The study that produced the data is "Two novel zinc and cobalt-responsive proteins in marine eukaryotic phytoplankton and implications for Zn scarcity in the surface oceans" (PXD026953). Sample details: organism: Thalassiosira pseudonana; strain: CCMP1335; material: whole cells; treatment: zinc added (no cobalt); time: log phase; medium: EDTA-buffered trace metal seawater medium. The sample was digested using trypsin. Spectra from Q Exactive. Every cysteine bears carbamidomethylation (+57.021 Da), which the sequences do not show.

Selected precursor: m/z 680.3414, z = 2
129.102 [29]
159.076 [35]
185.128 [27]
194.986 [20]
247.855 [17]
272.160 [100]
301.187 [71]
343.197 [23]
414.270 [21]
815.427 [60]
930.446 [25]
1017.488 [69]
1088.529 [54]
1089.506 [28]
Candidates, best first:
1) SALASDSQADIGPK 0.99
Formula: C56H94N16O23
Share of listed intensity explained: 89%
Backbone bonds with an ion: 7 of 13
Protein match: Secreted protein (THAPSDRAFT_2343, B8BU34)
Protein positions: 164-177
Observed mass: 1358.668 Da
Stretches of unproven order: S1-A2, S7-D10, G12-K14
Fragment assignments: 129.102 y(1)-H2O, 159.076 b(2), 185.128 AL internal, 272.160 b(3), 301.187 y(3), 343.197 b(4), 414.270 y(4), 815.427 y(8), 930.446 y(9), 1017.488 y(10), 1088.529 y(11)